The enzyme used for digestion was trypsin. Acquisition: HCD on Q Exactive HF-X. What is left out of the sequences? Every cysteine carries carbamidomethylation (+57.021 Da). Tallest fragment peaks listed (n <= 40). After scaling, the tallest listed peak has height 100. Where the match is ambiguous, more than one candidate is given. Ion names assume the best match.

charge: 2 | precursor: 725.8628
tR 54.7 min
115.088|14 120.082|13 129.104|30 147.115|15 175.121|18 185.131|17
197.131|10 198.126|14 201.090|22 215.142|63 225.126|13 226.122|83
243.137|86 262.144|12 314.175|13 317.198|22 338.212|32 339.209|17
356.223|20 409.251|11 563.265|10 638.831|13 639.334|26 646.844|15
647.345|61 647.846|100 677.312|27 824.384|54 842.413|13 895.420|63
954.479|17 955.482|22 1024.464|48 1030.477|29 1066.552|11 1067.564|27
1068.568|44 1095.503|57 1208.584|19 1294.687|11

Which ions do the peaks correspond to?
Imm-F: 120.082
y1: 175.121
internal-LA: 185.131
internal-AE: 201.090
a2: 215.142
b2-H2O: 225.126
b2: 243.137
internal-LAE: 314.175
y3: 317.198
b3-H2O: 338.212
b3: 356.223
b4-H2O: 409.251
y5: 563.265
y6: 677.312
y7: 824.384
y8: 895.420
y9: 1024.464
y10: 1095.503
y11: 1208.584

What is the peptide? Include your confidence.
ELLAEAFNMDAAR
Match confidence: 0.99
Next best: none close

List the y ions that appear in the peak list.
y1, y3, y5, y6, y7, y8, y9, y10 and y11.

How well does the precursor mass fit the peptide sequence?
theoretical_mz=725.8534; error=+13.0 ppm.